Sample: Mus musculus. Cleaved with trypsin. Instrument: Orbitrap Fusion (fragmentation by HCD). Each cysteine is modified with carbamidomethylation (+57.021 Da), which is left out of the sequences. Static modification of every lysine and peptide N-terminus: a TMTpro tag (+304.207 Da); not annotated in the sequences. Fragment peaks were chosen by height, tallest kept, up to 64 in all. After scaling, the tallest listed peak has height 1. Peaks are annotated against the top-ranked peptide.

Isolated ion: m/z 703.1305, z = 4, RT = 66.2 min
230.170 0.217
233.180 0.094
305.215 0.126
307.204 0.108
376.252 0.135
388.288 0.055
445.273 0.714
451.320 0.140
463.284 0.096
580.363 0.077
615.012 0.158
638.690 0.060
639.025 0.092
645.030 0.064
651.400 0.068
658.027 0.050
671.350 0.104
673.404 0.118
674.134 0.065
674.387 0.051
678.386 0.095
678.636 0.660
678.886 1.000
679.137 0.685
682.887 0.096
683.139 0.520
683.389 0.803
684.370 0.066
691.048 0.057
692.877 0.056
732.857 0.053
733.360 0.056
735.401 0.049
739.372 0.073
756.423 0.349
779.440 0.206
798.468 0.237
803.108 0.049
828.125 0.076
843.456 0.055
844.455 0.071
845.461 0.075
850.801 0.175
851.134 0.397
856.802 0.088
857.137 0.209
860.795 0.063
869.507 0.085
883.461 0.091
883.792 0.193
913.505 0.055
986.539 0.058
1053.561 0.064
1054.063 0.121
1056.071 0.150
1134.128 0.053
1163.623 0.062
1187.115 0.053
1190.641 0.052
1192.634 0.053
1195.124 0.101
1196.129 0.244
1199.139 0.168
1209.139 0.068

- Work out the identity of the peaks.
  y1 +K at 451.320, y2 +E at 580.363, y3 +A at 651.400, y4 +F at 798.468, y5 +D at 913.505, y6^2 +K at 673.404, y8^2 +PD at 779.440, y10^3 +ER at 615.012, y11^2 +E at 986.539, y11^3 at 658.027, y12^3 +V at 691.048, y14^2 +PV at 1134.128, y14^3 at 756.423, b1 +A at 376.252, b4 +S[Phospho]PV at 739.372, b10^2 at 732.857, b12^3 +KD at 671.350, b2-H3PO4 at 445.273, b6-H3PO4 at 869.507, p-H3PO4^4 at 678.636, whole tag at 305.215, p-H3PO4^4 13C at 678.886, p-H3PO4^4 13C2 at 679.137, b10^2 13C at 733.360

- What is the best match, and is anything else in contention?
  {"AS[Phospho]PVVEERPDKDFAEK": "confident, 99%"}